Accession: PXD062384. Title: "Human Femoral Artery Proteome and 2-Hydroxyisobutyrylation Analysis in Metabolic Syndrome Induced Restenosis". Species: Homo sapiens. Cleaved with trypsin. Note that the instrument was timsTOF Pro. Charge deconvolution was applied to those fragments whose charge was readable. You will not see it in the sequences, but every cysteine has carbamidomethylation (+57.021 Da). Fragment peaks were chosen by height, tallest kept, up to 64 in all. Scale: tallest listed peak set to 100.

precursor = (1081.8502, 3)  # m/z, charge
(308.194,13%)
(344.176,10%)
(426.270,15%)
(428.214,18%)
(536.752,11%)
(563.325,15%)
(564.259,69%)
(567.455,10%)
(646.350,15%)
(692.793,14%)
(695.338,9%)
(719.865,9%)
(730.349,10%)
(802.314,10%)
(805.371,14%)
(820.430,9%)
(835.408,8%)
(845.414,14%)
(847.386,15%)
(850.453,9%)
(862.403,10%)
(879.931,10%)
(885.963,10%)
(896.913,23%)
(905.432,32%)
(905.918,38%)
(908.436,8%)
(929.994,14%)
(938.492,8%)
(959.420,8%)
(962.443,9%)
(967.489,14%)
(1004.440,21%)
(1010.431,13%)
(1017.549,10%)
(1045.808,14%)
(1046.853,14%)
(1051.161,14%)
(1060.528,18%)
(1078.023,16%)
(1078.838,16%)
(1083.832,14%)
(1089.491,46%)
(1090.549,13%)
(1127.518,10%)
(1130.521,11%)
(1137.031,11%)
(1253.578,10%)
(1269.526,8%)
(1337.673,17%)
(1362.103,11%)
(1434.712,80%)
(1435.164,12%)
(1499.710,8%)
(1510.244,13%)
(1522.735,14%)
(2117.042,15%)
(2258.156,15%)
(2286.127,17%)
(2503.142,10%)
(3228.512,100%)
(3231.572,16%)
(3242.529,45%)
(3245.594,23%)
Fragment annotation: 1434.712 is y13, 564.259 is y10(2+), 905.432 is b15(2+), 896.913 is b15-17(2+), 1337.673 is y12, 2117.042 is b18, 1127.518 is y10, 959.420 is y8
Potential peptides:
- EPYYARPEPELETFSPPLPAGPGEEWER (confidence 0.60)